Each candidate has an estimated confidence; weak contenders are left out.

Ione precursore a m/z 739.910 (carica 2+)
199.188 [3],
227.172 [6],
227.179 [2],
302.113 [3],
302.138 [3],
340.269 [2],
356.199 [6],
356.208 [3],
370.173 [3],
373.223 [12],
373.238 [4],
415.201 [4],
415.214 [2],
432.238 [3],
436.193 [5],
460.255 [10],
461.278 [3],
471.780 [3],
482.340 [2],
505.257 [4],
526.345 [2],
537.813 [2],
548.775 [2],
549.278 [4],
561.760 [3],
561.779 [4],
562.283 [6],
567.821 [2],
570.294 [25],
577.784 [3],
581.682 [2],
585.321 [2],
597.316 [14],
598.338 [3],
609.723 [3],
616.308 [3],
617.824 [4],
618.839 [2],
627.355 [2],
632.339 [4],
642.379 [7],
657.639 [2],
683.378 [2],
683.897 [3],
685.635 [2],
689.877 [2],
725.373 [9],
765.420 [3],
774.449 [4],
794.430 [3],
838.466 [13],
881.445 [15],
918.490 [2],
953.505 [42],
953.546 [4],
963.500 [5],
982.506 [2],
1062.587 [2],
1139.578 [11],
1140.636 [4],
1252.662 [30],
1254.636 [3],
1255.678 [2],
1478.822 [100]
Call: LIIWDLQHSTPR, 99%
Chemical formula: C68H107N19O18; Intensity explained: 66%; Bonds covered: 9 of 11; Precursor neutral mass: 1477.805 Da; Residues whose order the peaks leave open: T10-R12
Assigned peaks: 227.172 b2+; 340.269 b3+; 356.199 y3-NH3+; 373.223 y3+; 415.201 int IWD; 460.255 y4+; 526.345 b4+; 561.779 y9-NH3++; 570.294 y9++; 597.316 y5+; 617.824 y10-H2O++; 683.378 y11++; 725.373 y6+; 838.466 y7+; 953.505 y8+; 1139.578 y9+; 1252.662 y10+; 1478.822 prec+

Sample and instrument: Sample organism: Arabidopsis thaliana. Experimental condition: material: seedlings; time: 10 days; extract: anti-GFP immunoprecipitation. Proteolytic enzyme: trypsin. The fragmentation method was CID, and the measurements were made on timsTOF Pro.